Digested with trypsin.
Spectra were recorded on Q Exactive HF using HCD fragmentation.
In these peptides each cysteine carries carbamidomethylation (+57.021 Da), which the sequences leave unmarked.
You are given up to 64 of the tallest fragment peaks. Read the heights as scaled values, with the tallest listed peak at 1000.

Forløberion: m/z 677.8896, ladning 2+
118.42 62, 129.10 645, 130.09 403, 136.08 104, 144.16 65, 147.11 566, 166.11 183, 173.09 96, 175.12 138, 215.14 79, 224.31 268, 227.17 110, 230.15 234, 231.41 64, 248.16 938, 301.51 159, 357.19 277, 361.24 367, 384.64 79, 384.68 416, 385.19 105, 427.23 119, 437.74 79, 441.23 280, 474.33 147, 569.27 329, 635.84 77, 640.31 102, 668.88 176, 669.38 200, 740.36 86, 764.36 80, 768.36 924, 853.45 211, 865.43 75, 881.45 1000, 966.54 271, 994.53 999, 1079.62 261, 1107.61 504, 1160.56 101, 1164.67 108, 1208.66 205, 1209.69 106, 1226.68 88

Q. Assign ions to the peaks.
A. 147.11 y1 +K | 248.16 y2 +T | 361.24 y3 +L | 474.33 y4 +L | 357.19 b3 +AER | 569.27 b5 +PD | 640.31 b6 +A | 768.36 b7 +Q | 384.68 b7(2+) | 881.45 b8 +I | 441.23 b8(2+) | 994.53 b9 +L | 1107.61 b10 +L | 1208.66 b11 +T | 129.10 y1-H2O | 130.09 y1-NH3 | 230.15 y2-H2O | 173.09 a2 | 853.45 a8 | 966.54 a9 | 1079.62 a10 | 668.88 p-H2O(2+) | 215.14 internal-LT | 227.17 internal-IL | 669.38 p-H2O(2+) 13C

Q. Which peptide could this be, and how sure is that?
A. AERPDAQILLTK (99%)